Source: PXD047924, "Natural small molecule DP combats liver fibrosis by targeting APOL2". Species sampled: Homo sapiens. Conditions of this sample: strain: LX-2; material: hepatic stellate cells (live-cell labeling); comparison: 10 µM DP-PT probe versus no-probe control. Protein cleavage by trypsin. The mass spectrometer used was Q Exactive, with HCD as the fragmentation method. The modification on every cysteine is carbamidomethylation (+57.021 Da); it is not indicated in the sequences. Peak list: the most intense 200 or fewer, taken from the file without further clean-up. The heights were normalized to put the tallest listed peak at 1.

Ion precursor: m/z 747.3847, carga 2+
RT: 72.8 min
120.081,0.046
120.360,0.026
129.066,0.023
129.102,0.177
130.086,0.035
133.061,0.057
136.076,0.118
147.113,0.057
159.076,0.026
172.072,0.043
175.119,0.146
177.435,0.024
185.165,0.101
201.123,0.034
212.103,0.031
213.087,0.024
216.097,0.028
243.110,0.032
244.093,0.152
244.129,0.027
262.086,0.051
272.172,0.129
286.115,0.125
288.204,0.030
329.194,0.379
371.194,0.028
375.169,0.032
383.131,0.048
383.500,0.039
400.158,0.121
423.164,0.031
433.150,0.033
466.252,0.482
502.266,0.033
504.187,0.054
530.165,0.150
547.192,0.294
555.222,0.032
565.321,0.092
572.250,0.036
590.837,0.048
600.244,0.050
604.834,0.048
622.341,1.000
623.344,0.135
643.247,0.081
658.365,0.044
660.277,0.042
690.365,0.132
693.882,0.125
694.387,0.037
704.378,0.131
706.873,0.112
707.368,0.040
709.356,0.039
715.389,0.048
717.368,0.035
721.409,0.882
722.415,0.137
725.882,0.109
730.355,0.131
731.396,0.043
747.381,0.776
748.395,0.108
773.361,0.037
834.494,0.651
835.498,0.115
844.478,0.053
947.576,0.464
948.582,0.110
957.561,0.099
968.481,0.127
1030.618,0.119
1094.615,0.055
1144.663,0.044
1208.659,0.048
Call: [Carbamyl]-AGNNM[Oxidation]LLVGVHGPR
Confidence: 85%
Not ruled out: something unlisted 15%
Modified residues: carbamylation on the N-terminus and oxidation on M5 | Monoisotopic mass: 1492.7569 Da | Intensity explained: 75% | Species: Homo sapiens | Observed mass: 1492.755 Da
Peaks accounted for: 172.072 b2 | 175.119 y1 | 262.086 int NM[Oxidation] | 272.172 y2 | 286.115 b3 | 329.194 y3 | 375.169 int NM[Oxidation]L | 383.131 b4-NH3 | 400.158 b4 | 433.150 int GNNM[Oxidation] | 466.252 y4 | 530.165 b5-NH3 | 547.192 b5 | 565.321 y5 | 604.834 y11^2+ | 622.341 y6 | 623.344 y6 isotope | 643.247 b6-NH3 | 658.365 y13-CH4SO^2+ | 660.277 b6 | 690.365 y13^2+ | 704.378 y7-NH3 | 715.389 p-CH4SO^2+ | 721.409 y7 | 722.415 y7 isotope | 747.381 p^2+ | 773.361 b7 | 834.494 y8 | 835.498 y8 isotope | 947.576 y9 | 948.582 y9 isotope | 1030.618 y10-CH4SO | 1094.615 y10 | 1144.663 y11-CH4SO | 1208.659 y11